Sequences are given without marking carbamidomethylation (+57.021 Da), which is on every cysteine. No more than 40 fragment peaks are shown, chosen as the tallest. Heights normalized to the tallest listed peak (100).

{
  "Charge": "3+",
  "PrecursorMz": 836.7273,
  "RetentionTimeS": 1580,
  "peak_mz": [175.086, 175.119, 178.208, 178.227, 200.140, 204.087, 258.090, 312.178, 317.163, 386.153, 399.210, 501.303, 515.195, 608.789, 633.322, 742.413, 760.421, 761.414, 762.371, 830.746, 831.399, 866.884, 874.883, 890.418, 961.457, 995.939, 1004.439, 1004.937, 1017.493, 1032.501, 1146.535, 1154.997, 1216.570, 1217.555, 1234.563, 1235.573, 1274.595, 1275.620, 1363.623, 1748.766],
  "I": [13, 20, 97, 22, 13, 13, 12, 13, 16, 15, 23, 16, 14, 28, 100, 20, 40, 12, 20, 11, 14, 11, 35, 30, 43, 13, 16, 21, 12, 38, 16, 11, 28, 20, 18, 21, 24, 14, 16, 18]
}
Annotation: {"y1": 175.119, "y2": 312.178, "y3": 399.210, "y5": 633.322, "y5 2+": 317.163, "y6": 762.371, "y7": 890.418, "y8": 961.457, "y9": 1032.501, "y10": 1234.563, "y11": 1363.623, "y14": 1748.766, "y14 2+": 874.883, "y17 2+": 1004.439, "b2": 200.140, "b5": 501.303, "b8": 760.421, "b10": 1017.493, "b12": 1274.595, "y10-H2O": 1216.570, "y10-NH3": 1217.555, "y10-H2O 2+": 608.789, "y17-NH3 2+": 995.939, "b8-H2O": 742.413, "internal-PC": 258.090, "internal-PCQ": 386.153, "internal-PCQE": 515.195, "y17 2+ M+1": 1004.937, "y10 M+1": 1235.573}
Leading candidate: KATTVTGTPCQEW(ox)AAQEPHSHR 0.90
Modified residues: oxidation on W13 | Precursor mass error: -0.4 ppm | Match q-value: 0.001 | Protein: Plasminogen (PLG, P12545) | Position in protein: 493-514 | Protein's organism: Macaca mulatta

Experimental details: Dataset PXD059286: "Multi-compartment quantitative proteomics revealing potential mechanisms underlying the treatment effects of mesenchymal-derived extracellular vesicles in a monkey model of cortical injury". The specimen is from Macaca mulatta. The sample: material: depleted plasma; health: cortical injury of primary motor cortex; time: 14 days after injury (before second infusion). Protease: trypsin. Run on Orbitrap Fusion Lumos, fragmented with HCD.